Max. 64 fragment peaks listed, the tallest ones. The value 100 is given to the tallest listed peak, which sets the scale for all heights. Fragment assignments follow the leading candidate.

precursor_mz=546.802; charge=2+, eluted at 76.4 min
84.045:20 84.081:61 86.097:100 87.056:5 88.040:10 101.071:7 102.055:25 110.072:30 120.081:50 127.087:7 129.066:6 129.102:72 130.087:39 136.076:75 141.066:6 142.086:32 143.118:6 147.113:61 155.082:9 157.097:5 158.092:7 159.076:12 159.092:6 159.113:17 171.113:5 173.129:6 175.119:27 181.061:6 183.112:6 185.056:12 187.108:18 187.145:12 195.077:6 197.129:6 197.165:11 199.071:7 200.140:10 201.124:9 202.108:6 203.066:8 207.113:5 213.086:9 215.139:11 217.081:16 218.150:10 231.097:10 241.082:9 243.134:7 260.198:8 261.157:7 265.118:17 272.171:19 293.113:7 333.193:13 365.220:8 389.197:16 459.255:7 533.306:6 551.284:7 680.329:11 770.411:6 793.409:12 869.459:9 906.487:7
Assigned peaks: 84.045: imm E-H2O; 84.081: imm K-NH3; 86.097: imm L/I; 88.040: imm D; 102.055: imm E; 120.081: imm F; 129.102: y1-H2O; 130.087: y1-NH3; 147.113: y1; 159.113: a1; 200.140: y2-H2O; 201.124: y2-NH3; 218.150: y2; 365.220: y3; 551.284: y5; 680.329: y6; 793.409: y7; 906.487: y8
Ranking: {"K(+58.01)LIEADFAK": "75%", "other": "25%"}
Neutral mass: 1091.589 Da

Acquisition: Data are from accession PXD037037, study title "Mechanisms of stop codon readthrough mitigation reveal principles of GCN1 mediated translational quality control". The study's record names Caenorhabditis elegans and Homo sapiens. The study examines how metazoan cells clear proteins made by stop codon readthrough into the 3′UTR, involving the BAG6 chaperone complex and the ribosome collision sensor GCN1. Proteomics covers affinity pull-downs (GFP-Trap interactome and mRNA pull-down of a YFP reporter) from C. elegans and samples from human HEK293 cells. Enzymatic digestion was performed using trypsin. The peptide ions were fragmented by HCD; the mass spectrometer was Q Exactive HF.